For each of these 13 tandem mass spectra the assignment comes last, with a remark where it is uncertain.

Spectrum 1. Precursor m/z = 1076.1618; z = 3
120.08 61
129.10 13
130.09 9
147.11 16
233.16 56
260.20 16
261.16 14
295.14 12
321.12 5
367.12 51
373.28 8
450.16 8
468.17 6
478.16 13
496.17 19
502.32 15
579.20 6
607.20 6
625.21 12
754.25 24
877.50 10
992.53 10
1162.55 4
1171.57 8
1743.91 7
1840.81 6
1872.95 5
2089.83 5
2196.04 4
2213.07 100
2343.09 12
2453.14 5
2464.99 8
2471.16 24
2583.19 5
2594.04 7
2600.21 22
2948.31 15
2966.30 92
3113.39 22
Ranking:
1. IFPN(-17.03)GDEEEPNEEGLRFYDDLFDELLK (prob. 70%)
Peaks accounted for:
- y1, 147.11
- y2, 260.20
- y3, 373.28
- y4, 502.32
- y7, 877.50
- y8, 992.53
- y14, 1743.91
- y15, 1872.95
- y18, 2213.07
- y19++, 1171.57
- y20, 2471.16
- y21, 2600.21
- y25, 2966.30
- y26, 3113.39
- b2, 261.16
- y1-H2O, 129.10
- y1-NH3, 130.09
- y18-NH3, 2196.04
- y19-H2O++, 1162.55
- y20-H2O, 2453.14
- y21-NH3, 2583.19
- y25-H2O, 2948.31
- a2, 233.16
- int. PN(-17.03)GD, 367.12
- int. PN(-17.03)GDE, 496.17
- int. PN(-17.03)GDEE, 625.21
- F immonium, 120.08

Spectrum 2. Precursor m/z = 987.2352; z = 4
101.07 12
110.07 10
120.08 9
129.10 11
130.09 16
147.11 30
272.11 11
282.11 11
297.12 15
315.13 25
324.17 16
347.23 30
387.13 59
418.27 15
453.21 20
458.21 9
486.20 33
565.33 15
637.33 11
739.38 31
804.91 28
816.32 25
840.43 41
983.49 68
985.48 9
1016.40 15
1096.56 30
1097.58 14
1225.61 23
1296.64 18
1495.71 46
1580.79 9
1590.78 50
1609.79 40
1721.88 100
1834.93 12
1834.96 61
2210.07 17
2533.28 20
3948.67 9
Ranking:
1. SVHELAGTLDRNDSIILPC[+71.0371]DVTNDAEIE[+14.0157]TC[+71.0371]FASIK (prob. 40%)
Peaks accounted for:
- y1, 147.11
- y3, 347.23
- y4, 418.27
- y5, 565.33
- y6, 739.38
- y7, 840.43
- y8, 983.49
- y9, 1096.56
- y10, 1225.61
- y11, 1296.64
- b3, 324.17
- b4, 453.21
- b6, 637.33
- b14, 1495.71
- b15++, 804.91
- b16, 1721.88
- b17, 1834.96
- y1-H2O, 129.10
- y1-NH3, 130.09
- b15-H2O, 1590.78
- int. PC[+71.0371], 272.11
- int. PC[+71.0371]D, 387.13
- int. PC[+71.0371]DV, 486.20
- H immonium, 110.07
- F immonium, 120.08

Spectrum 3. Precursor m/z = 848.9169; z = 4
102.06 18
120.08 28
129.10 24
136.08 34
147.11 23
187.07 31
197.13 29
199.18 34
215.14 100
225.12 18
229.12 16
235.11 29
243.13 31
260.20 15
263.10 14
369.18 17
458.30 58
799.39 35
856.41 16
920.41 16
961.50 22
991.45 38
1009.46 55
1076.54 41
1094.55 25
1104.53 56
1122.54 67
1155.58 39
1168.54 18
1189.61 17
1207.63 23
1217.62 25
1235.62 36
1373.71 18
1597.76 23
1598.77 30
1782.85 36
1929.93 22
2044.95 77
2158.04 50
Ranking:
1. EIEADKHDAIILN(+0.98)FANPDMVGHSGMVEPTIK (prob. 75%)
Peaks accounted for:
- y1, 147.11
- y2, 260.20
- y4, 458.30
- y9, 961.50
- y11, 1155.58
- y15, 1597.76
- y15++, 799.39
- y16++, 856.41
- y17, 1782.85
- y18, 1929.93
- y19, 2044.95
- y20, 2158.04
- b2, 243.13
- b9, 1009.46
- b10, 1122.54
- b11, 1235.62
- y1-H2O, 129.10
- b2-H2O, 225.12
- b8-H2O, 920.41
- b9-H2O, 991.45
- b10-H2O, 1104.53
- b11-H2O, 1217.62
- a1, 102.06
- a2, 215.14
- a10, 1094.55
- a11, 1207.63
- int. AD, 187.07
- int. LN(+0.98), 229.12
- int. N(+0.98)F-CO, 235.11
- int. N(+0.98)F, 263.10
- F immonium, 120.08
- y15 isotope, 1598.77

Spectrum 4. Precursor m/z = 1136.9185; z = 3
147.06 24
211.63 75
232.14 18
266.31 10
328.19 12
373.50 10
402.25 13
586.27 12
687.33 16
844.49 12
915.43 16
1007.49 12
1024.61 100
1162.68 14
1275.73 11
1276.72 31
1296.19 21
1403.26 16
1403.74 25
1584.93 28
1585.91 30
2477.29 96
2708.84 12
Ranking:
1. GASC[+71.0371]TITNIGSAGGQWFTPVIN[+0.9840]HPEVAILGIGR (prob. 40%)
2. GASC[+71.0371]TITNIGSAGGQ[+0.9840]WFTPVINHPEVAILGIGR (prob. 5%)
The doubt is over which residue is modified.
Peaks accounted for (first sequence):
- y2, 232.14
- y4, 402.25
- y10, 1024.61
- y12, 1276.72
- y15, 1585.91
- y24, 2477.29
- y27++, 1403.26
- b6-H2O, 586.27
- b9-NH3, 915.43
- int. VIN[+0.9840], 328.19

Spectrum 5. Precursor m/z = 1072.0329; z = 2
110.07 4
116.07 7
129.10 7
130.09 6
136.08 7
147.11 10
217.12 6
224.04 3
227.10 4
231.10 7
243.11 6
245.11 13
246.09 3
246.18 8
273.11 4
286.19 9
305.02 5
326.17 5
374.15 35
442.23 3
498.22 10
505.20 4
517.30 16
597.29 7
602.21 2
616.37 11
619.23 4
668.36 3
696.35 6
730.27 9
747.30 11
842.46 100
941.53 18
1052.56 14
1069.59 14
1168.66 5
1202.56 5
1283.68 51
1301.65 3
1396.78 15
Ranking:
1. TE(+14.02)EMNQIDVQVPEVGDVVK (prob. 80%)
2. TEE(+14.02)MNQIDVQVPEVGDVVK (prob. 5%)
The doubt is over which residue is modified.
Taxon: Bacillus subtilis
Peaks accounted for (first sequence):
- y1, 147.11
- y2, 246.18
- y5, 517.30
- y6, 616.37
- y8, 842.46
- y9, 941.53
- y10, 1069.59
- y11, 1168.66
- y12, 1283.68
- y13, 1396.78
- b2, 245.11
- b3, 374.15
- b4, 505.20
- b5, 619.23
- b6, 747.30
- y1-H2O, 129.10
- y1-NH3, 130.09
- y10-NH3, 1052.56
- b2-H2O, 227.10
- b5-NH3, 602.21
- b6-NH3, 730.27
- a2, 217.12
- int. NQ, 243.11
- int. MN, 246.09
- int. E(+14.02)E, 273.11
- int. VPE, 326.17
- int. PEVGD, 498.22
- int. PEVGDV, 597.29

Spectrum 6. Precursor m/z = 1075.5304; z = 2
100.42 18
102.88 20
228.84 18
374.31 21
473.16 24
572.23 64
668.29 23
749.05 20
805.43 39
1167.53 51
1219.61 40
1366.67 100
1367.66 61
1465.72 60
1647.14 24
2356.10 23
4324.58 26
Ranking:
1. NDENVLVFGE(+14.02)DVGVNGGVFR (prob. 25%)
2. NDENVLVFGED(+14.02)VGVNGGVFR (prob. 10%)
The doubt is over which residue is modified.
Peaks accounted for (first sequence):
- y8, 805.43
- y12, 1219.61
- y13, 1366.67
- y14, 1465.72
- b4, 473.16
- b5, 572.23
- b6-NH3, 668.29

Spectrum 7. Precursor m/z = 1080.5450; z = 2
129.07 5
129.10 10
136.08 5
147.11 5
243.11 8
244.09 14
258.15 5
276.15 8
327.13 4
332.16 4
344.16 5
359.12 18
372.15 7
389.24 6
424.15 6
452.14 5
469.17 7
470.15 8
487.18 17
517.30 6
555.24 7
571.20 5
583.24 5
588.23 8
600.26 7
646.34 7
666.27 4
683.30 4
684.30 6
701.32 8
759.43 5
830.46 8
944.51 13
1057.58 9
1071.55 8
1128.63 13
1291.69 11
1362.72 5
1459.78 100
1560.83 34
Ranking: unidentified

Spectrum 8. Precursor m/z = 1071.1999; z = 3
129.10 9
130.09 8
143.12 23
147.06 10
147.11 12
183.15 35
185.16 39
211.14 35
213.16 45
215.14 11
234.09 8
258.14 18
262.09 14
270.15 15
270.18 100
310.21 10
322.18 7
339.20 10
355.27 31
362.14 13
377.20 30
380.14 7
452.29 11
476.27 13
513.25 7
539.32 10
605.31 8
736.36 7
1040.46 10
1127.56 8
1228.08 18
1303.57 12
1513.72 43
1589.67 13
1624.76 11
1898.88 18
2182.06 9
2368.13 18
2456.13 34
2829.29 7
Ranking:
1. VLGISC[+71.0371]ISN[+0.9840]AAAGILDQPLSHDEVMEVTEK (prob. 50%)
2. VLGISC[+71.0371]ISNAAAGILDQ[+0.9840]PLSHDEVMEVTEK (prob. 30%)
The doubt is over which residue is modified.
Peaks accounted for (first sequence):
- y1, 147.11
- y3, 377.20
- y4, 476.27
- y5, 605.31
- y6, 736.36
- y11, 1303.57
- y13, 1513.72
- y20, 2182.06
- y22, 2368.13
- y23++, 1228.08
- y26, 2829.29
- b2, 213.16
- b3, 270.18
- y1-H2O, 129.10
- y1-NH3, 130.09
- y2-H2O, 258.14
- y14-NH3, 1624.76
- b5-H2O, 452.29
- a2, 185.16
- int. PL-CO, 183.15
- int. PL, 211.14
- int. SC[+71.0371]-CO, 234.09
- int. SC[+71.0371], 262.09
- int. QPL, 339.20

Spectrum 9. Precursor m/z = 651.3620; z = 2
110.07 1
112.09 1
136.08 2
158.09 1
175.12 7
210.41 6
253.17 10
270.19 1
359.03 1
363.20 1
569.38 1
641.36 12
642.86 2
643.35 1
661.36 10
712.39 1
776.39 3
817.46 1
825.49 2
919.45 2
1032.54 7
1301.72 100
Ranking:
1. LRIE(+14.02)DALNSTR (prob. 85%)
Modified residues: methylation on E4
Taxon: Bacillus subtilis
Peaks accounted for:
- y1, 175.12
- y3, 363.20
- y6, 661.36
- y7, 776.39
- y8, 919.45
- y9, 1032.54
- b2, 270.19
- b5, 641.36
- b6, 712.39
- b7, 825.49
- y1-NH3, 158.09
- y6-H2O, 643.35
- b2-NH3, 253.17
- prec-NH3++, 642.86
- prec, 1301.72
- R-NH3 immonium, 112.09

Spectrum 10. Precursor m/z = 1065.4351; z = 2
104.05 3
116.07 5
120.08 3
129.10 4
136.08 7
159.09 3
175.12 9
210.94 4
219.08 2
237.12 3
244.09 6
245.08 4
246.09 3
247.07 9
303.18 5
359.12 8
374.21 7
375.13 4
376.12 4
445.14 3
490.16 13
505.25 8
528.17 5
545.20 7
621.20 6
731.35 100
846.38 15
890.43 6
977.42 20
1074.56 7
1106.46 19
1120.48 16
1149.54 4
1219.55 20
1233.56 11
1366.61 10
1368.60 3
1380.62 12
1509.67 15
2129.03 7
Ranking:
1. MDENME(+14.02)FLEMDPEMAQR (prob. 50%)
2. MDENMEFLE(+14.02)MDPEMAQR (prob. 40%)
The doubt is over which residue is modified.
Taxon: Bacillus subtilis
Peaks accounted for (first sequence):
- y1, 175.12
- y2, 303.18
- y3, 374.21
- y4, 505.25
- y6, 731.35
- y7, 846.38
- y8, 977.42
- y9, 1106.46
- y10, 1219.55
- y11, 1366.61
- y12, 1509.67
- b2, 247.07
- b3, 376.12
- b4, 490.16
- b5, 621.20
- a2, 219.08
- int. EN, 244.09
- int. DE, 245.08
- int. NM, 246.09
- int. DEN, 359.12
- int. ENM, 375.13
- M immonium, 104.05
- F immonium, 120.08

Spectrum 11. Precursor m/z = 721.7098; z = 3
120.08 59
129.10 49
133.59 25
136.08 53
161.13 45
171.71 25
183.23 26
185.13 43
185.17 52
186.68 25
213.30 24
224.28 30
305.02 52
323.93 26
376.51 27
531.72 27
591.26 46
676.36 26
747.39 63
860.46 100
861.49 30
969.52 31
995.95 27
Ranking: no confident match

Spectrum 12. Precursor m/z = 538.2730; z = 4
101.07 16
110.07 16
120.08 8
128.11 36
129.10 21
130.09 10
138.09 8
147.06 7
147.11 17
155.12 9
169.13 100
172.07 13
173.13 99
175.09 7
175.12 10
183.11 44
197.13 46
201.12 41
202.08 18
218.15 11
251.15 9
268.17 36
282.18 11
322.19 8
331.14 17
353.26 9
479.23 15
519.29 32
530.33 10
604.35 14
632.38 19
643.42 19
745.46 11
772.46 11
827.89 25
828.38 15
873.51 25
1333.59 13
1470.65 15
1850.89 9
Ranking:
1. VTVPVAIHLD[-18.0106]HGSSFESC[+71.0371]AK (prob. 15%)
2. VTVPVAIHLDHGSSFE[-18.0106]SC[+71.0371]AK (prob. 10%)
3. VTVPVAIHLDHGSS[-18.0106]FESC[+71.0371]AK (prob. 5%)
4. VTVPVAIHLDHGS[-18.0106]SFESC[+71.0371]AK (prob. 5%)
The doubt is over which residue is modified.
Peaks accounted for (first sequence):
- y1, 147.11
- y2, 218.15
- y4, 479.23
- y12, 1333.59
- y13, 1470.65
- y15++, 827.89
- y17, 1850.89
- b2, 201.12
- y1-H2O, 129.10
- y1-NH3, 130.09
- b2-H2O, 183.11
- b3-H2O, 282.18
- a2, 173.13
- int. PVA, 268.17
- int. AIH, 322.19
- H immonium, 110.07
- F immonium, 120.08

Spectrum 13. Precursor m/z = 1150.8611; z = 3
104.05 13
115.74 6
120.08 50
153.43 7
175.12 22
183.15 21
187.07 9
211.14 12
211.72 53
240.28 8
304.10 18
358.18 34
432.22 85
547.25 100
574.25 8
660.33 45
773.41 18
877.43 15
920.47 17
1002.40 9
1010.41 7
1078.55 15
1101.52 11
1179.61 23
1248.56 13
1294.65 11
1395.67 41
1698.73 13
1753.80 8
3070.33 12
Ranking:
1. ETGEVKDQDVFMGDFPIM(+15.99)TDTGTFIIN(+0.98)GAER (prob. 85%)
Modified residues: oxidation on M18 and deamidation on N27
Taxon: Bacillus subtilis
Peaks accounted for:
- y1, 175.12
- y4, 432.22
- y5, 547.25
- y6, 660.33
- y7, 773.41
- y8, 920.47
- y10, 1078.55
- y11, 1179.61
- y13, 1395.67
- b10, 1101.52
- b11, 1248.56
- b15, 1698.73
- y3-NH3, 358.18
- int. PI-CO, 183.15
- int. GE, 187.07
- int. PI, 211.14
- int. MGD, 304.10
- int. PIM(+15.99)TD, 574.25
- M immonium, 104.05
- F immonium, 120.08

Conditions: Biological source: Bacillus subtilis subsp. subtilis str. 168. Protein cleavage by trypsin. Which instrument? Q Exactive.